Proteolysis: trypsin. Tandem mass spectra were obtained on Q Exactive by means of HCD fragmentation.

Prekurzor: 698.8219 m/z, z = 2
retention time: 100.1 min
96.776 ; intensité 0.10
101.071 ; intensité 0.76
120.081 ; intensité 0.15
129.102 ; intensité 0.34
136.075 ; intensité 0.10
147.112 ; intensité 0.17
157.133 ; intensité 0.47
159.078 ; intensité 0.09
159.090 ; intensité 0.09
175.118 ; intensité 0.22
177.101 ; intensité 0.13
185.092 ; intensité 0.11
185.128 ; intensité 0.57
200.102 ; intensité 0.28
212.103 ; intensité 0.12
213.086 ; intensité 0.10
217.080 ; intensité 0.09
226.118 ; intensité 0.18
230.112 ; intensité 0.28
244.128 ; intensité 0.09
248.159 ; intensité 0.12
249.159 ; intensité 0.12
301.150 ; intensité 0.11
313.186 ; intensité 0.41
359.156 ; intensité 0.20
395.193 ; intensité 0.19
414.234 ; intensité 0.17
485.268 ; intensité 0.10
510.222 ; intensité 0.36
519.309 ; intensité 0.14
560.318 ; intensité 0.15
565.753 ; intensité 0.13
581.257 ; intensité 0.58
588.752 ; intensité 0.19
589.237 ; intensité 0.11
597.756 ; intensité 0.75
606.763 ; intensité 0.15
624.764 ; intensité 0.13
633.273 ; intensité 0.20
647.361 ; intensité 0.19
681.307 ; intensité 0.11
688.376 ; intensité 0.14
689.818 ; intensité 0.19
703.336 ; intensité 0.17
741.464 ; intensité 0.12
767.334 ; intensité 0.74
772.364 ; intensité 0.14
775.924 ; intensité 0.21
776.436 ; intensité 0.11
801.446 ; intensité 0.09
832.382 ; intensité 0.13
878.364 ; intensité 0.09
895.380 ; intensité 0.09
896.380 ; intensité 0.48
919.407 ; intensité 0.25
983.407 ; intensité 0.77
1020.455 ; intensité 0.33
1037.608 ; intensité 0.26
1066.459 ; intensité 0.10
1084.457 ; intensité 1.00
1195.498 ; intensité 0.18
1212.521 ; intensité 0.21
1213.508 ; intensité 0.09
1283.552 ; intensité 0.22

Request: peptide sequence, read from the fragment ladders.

From precursor m/z 698.8219 and charge 2+, the neutral mass comes to 1395.629 Da.

In the y series, reading runs from the C-terminus and begins at water plus a proton (19.018):
y1 147.112: +128.094 = K
y2 248.159: +101.047 = T
y3 395.193: +147.034 = M(+15.99)
y4 510.222: +115.029 = D
y5 581.257: +71.035 = A
y6 767.334: +186.077 = W
y7 896.380: +129.046 = E
y8 983.407: +87.027 = S
y9 1084.457: +101.050 = T
y10 1212.521: +128.064 = Q
y11 1283.552: +71.031 = A
What is left from the last y ion to MH+: 113.08 = L/I

b-ion ladder, read starting at the N-terminus, from a single proton (1.007):
b2 185.128: +184.121 = a gap (could be A + L/I, in either order)
b3 313.186: +128.058 = Q
b4 414.234: +101.048 = T

Peptide match IAQTSEWADM(ox)TK; calc. mass 1395.634 Da. The mass differences alone cannot distinguish L from I.

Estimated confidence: 99%
Marked peaks: y9 (1084.457); y8 (983.407); imm Q (101.071); y10-H2O++ (597.756); y6 (767.334); y5 (581.257); b2 (185.128); y7 (896.380); a2 (157.133); b3 (313.186); y4 (510.222); y1-H2O (129.102); y9-CH4SO (1020.455); internal QT (230.112); internal AQ (200.102); y8-CH4SO (919.407); y11 (1283.552); y10 (1212.521); y11-H2O++ (633.273); parent-H2O++ (689.818); y3 (395.193); y10-NH3 (1195.498); b4 (414.234); y6-CH4SO (703.336); y1 (147.112); y10++ (606.763); y7-CH4SO (832.382); internal QT-H2O (212.103); y2 (248.159); internal AQT (301.150); y9-H2O (1066.459); imm W (159.090); y7-H2O (878.364); internal SE (217.080)